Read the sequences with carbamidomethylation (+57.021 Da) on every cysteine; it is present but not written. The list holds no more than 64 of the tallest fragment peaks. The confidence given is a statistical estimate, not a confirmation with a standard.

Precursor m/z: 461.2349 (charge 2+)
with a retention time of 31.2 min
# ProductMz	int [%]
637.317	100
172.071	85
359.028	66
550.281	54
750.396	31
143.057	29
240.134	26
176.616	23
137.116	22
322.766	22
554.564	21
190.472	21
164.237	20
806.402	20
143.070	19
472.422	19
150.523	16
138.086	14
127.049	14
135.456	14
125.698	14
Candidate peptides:
1. GNLSGNSHK[+8.0142] - 0.80
2. anything else - 0.20
Peak identities:
* 137.12 = y1-H2O
* 172.07 = b2
* 550.28 = y5
* 637.32 = y6
* 750.40 = y7

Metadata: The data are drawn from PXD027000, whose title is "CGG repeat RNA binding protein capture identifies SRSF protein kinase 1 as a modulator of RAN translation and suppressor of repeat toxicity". Derived from Homo sapiens. Conditions of this sample: strain: HEK293T; material: cells; extract: FLAG pull-down of PP7-tagged RNA. Protein cleavage by trypsin. Tandem mass spectra were obtained on Orbitrap Fusion by means of HCD fragmentation.